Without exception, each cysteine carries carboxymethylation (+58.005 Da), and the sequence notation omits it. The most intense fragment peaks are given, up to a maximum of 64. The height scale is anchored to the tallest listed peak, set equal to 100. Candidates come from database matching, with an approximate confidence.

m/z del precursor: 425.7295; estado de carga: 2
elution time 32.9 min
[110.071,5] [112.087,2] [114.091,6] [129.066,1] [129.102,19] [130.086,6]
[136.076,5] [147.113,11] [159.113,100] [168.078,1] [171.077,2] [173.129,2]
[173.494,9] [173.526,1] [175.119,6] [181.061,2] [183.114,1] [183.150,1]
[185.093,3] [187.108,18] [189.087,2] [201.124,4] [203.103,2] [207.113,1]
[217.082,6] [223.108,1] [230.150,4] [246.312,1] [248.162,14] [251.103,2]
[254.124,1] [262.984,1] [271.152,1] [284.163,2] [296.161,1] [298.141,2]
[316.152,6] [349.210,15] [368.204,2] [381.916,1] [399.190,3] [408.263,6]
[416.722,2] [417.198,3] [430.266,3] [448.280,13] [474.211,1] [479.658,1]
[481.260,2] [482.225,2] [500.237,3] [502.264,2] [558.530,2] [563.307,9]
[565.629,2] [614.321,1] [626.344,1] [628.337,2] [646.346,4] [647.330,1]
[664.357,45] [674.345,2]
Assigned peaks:
147.11 → y_1
248.16 → y_2
349.21 → y_3
448.28 → y_4
563.31 → y_5
664.36 → y_6
187.11 → b_2
129.10 → y_1-18
130.09 → y_1-17
230.15 → y_2-18
430.27 → y_4-18
646.35 → y_6-18
647.33 → y_6-17
159.11 → a_2
416.72 → precursor-18^2+
173.13 → int. VT-28
183.11 → int. VT-18
185.09 → int. TT-18
189.09 → int. TD-28
201.12 → int. VT
203.10 → int. TT
217.08 → int. TD
298.14 → int. VTD-18
316.15 → int. VTD
417.20 → int. TDVT
Proposed peptide: SVTDVTTK, near certain
Mods: none
Mass error: +0.1 ppm
Share of listed intensity explained: 77%
Bond coverage: 6 of 7
Organism: Homo sapiens
Stretches of unproven order: S1-V2

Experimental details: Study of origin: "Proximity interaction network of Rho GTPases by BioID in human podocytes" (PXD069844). The material is from Homo sapiens. Experimental condition: material: immortalized podocytes, streptavidin pulldown; treatment: BioID bait Cdc42; genotype: wild type. The protease here was trypsin. Acquired on Orbitrap Fusion.